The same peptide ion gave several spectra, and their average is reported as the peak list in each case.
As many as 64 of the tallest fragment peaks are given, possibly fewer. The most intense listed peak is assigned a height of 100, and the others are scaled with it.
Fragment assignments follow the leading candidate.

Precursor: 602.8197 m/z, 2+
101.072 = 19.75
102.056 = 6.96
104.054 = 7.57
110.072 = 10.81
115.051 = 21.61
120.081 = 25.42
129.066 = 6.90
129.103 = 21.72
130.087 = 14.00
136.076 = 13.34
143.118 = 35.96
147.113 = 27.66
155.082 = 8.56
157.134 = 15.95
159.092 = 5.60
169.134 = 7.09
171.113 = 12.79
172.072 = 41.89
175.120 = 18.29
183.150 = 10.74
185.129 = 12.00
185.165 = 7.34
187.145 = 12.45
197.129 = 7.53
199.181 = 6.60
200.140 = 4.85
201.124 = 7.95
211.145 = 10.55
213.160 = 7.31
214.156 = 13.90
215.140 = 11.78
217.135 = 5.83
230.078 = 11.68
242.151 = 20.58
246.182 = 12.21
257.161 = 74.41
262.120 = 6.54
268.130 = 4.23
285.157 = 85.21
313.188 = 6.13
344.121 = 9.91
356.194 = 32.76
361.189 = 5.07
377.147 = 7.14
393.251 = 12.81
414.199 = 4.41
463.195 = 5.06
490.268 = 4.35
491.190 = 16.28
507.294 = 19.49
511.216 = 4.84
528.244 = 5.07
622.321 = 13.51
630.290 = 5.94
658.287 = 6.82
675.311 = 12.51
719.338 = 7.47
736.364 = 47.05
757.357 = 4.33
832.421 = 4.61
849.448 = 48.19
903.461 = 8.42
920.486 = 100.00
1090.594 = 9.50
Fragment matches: 115.05 [b1], 120.08 [immonium F], 129.10 [y1-H2O], 130.09 [y1-NH3], 143.12 [internal GI-CO], 147.11 [y1], 157.13 [internal IA-CO], 171.11 [internal GI], 172.07 [b2], 185.13 [internal IA], 230.08 [internal ND], 242.15 [internal GIA], 246.18 [y2], 257.16 [a3], 262.12 [internal NF], 285.16 [b3], 344.12 [internal NDN], 356.19 [b4], 361.19 [internal NFV], 377.15 [internal DNF], 393.25 [y3], 414.20 [internal ALND], 490.27 [y4-NH3], 491.19 [internal NDNF], 507.29 [y4], 622.32 [y5], 719.34 [y6-NH3], 736.36 [y6], 832.42 [y7-NH3], 849.45 [y7], 903.46 [y8-NH3], 920.49 [y8], 1090.59 [y10]
ID: [Carbamyl]-AGIALNDNFVK (0.99)
Mods: carbamylation on the N-terminus
Elemental formula: C53H85N15O17
Bonds covered: 10 of 10
Source protein: Glyceraldehyde-3-phosphate dehydrogenase A (gapA, P0A9B2)
Location: 297-307
Residues the ladder does not order: none

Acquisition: Organism(s): Escherichia coli. Fragmentation = HCD.